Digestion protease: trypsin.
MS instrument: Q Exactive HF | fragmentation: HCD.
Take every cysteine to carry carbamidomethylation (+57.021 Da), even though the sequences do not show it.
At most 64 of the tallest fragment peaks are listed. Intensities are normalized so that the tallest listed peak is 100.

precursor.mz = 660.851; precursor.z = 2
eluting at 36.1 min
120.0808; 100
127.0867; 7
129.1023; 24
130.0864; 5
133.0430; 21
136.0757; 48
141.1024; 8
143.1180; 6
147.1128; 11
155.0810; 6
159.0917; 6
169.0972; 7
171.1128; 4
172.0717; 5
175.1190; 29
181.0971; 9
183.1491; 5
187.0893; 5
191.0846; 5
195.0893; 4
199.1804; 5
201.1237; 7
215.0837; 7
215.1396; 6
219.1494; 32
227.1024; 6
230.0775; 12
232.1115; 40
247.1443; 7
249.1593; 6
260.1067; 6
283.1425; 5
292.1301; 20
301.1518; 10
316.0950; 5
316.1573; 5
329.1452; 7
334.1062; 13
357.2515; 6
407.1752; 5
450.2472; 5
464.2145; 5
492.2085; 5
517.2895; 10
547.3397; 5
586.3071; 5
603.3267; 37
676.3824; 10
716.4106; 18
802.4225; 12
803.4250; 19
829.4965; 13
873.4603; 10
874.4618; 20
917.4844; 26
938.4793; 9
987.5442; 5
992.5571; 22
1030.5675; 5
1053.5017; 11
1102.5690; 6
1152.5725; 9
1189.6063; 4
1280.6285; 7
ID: N[+0.9840]GGVYILPPYAR (strong, 90%)
Chemical formula: C62H93N15O17; Calculated mass: 1319.6874 Da; Explained intensity: 26%; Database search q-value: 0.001; Measured neutral mass: 1319.687 Da; Order not shown by the fragments: N1-G3, P8-A11
Peak identities: {"136.08": "imm. Y", "175.12": "y1", "230.08": "b3", "301.15": "a4", "329.15": "b4", "464.21": "a5", "492.21": "b5", "603.33": "y5", "716.41": "y6", "829.50": "y7", "992.56": "y8"}